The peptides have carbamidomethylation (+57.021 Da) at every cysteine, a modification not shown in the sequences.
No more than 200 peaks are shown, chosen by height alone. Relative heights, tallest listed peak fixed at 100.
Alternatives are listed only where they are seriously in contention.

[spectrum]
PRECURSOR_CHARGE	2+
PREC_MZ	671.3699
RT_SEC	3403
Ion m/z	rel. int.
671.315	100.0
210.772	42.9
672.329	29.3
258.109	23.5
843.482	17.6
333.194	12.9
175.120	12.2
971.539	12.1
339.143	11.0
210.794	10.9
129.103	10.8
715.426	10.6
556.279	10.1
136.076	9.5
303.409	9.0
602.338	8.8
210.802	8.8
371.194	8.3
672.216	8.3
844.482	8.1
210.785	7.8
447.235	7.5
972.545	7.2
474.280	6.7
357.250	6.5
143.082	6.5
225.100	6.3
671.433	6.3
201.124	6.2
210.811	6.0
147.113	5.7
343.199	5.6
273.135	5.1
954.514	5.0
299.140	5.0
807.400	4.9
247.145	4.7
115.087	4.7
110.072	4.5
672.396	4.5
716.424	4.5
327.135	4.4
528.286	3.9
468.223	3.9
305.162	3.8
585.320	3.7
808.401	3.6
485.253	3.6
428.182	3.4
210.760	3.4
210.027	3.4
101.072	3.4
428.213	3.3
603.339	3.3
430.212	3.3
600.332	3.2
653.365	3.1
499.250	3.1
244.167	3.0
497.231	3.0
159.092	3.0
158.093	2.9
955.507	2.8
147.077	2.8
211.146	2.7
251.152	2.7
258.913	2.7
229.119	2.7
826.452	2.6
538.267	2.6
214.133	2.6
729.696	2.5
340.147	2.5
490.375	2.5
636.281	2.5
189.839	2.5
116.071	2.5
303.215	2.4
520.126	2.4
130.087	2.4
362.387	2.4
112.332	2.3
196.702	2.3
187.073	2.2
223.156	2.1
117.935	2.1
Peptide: AADLQQLQNGRK - 99%
PTMs: none
Formula: C55H96N20O19
Calculated monoisotopic mass: 1340.7161 Da
Error: +6.8 ppm
Explained intensity: 27%
Cleavages seen: 9 of 11
Protein match: Enoyl-CoA delta isomerase 1, mitochondrial (Dmel\CG4598, Q9VL68)
Species: Drosophila melanogaster
Residues the ladder does not order: N9-G10
Annotated peaks:
  147.11 y1
  303.22 y2
  474.28 y4
  602.34 y5
  715.43 y6
  843.48 y7
  971.54 y8
  600.33 y10 2+
  143.08 b2
  258.11 b3
  371.19 b4
  499.25 b5
  129.10 y1-H2O
  130.09 y1-NH3
  826.45 y7-NH3
  954.51 y8-NH3
  115.09 a2
  343.20 a4
  428.21 internal ADLQ
  101.07 Q immonium
  603.34 y5 isotope
  716.42 y6 isotope
  844.48 y7 isotope
  972.55 y8 isotope

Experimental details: Source organism: Drosophila melanogaster. The enzyme used for digestion was trypsin. Fragmentation was done with HCD.